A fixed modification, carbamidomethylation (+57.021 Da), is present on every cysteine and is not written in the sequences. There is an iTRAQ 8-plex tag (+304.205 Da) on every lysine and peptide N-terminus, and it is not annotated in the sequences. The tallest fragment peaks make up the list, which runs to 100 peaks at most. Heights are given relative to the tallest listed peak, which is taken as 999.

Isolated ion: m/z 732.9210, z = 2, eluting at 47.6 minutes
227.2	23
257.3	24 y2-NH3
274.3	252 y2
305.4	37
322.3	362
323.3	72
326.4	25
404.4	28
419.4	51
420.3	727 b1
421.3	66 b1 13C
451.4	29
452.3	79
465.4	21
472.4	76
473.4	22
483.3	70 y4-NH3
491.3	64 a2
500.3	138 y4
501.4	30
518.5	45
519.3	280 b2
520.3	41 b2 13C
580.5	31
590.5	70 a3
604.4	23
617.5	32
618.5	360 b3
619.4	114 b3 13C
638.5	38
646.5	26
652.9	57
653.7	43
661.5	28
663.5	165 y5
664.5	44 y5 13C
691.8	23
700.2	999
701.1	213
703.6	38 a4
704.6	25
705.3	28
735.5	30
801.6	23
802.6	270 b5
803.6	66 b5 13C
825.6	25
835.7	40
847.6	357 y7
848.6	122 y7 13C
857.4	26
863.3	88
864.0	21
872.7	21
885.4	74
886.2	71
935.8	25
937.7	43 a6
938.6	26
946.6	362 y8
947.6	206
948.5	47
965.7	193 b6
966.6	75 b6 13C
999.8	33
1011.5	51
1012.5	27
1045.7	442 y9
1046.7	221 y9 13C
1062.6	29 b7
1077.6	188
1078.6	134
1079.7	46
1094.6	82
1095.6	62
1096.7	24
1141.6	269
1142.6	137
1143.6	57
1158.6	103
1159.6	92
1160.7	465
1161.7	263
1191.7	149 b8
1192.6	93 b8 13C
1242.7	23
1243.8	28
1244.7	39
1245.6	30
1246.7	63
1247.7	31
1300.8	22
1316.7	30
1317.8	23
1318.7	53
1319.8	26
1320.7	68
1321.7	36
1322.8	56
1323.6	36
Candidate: DVVLAYPEVR
Confidence: 99%
PTMs: only the fixed ones
Elemental formula: C60[13C]7H109N16[15N]O19
Calculated mass: 1463.8291 Da
Mass error: -1.1 ppm
Bond coverage: 7 of 9
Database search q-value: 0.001

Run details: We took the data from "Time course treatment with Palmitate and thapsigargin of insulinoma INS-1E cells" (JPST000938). The sample was obtained from Rattus rattus. Experimental condition: material: INS-1E insulinoma cells; strain: INS-1E. The digest was prepared with trypsin. These are CID spectra acquired on LTQ Orbitrap Velos. Fragment tolerance: 0.5 m/z.